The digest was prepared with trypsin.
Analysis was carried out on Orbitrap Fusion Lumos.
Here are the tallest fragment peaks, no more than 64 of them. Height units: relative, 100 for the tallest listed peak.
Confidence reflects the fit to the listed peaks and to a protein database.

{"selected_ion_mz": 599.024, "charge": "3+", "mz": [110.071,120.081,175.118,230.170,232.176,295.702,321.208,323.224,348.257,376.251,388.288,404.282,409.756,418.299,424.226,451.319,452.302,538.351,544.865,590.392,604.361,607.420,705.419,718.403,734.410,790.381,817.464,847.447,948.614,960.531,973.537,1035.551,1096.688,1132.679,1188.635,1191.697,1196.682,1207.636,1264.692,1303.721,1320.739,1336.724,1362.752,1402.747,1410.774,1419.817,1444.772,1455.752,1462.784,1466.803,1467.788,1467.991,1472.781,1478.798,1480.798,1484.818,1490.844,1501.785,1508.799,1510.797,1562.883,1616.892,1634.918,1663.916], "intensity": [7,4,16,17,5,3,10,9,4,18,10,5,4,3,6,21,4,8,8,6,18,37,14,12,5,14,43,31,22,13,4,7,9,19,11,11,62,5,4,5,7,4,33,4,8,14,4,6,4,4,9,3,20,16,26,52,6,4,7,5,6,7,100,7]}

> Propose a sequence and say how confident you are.
* [TMTpro]-AVENELLDRK[TMTpro] | near certain, 99%

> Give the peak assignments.
607.420 y2; 847.447 b5; 948.614 y5; 451.319 y1; 376.251 b1; 604.361 b3; 705.419 y3-17; 1419.817 y9; 960.531 b6; 718.403 b4; 1188.635 b8; 1191.697 y7; 1320.739 y8; 590.392 y2-17; 1303.721 y8-17; 348.257 a1; 409.756 y4-17^2; 295.702 y2-17^2

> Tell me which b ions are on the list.
b1, b3, b4, b5, b6 and b8.

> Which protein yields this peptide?
Glutathione synthetase (Gss, P51855), residues 222 to 231 (other genes whose proteins hold it: 1).

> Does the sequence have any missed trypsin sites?
The enzyme failed to cut after R9, giving a count of 1.